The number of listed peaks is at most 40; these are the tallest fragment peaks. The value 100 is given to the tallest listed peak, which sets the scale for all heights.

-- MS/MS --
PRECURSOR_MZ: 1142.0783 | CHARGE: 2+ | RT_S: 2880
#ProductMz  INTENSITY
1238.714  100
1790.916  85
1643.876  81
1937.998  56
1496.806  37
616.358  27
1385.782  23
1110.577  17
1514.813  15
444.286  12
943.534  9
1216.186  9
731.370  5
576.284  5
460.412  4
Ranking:
  M(ox)PTFFET(fo)FPVVLVDGDGIVR	30%
  MP(ox)TFFET(fo)FPVVLVDGDGIVR	10%
Too few site-determining ions to place the modification firmly.
Annotated peaks (best match): y12 = 1238.714 | y16 = 1790.916 | y15 = 1643.876 | y17 = 1937.998 | y14-H2O = 1496.806 | y13 = 1385.782 | y14 = 1514.813 | y4 = 444.286 | y9 = 943.534 | y7 = 731.370 | b5-CH4SO = 576.284

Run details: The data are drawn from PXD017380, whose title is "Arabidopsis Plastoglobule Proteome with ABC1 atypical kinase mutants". Species of origin: Arabidopsis thaliana. Experimental condition: strain: Col-0; time: 2.5 weeks growth; medium: soil, 16 hour photoperiod. The protein sample was treated with trypsin for digestion. Source instrument: Q Exactive.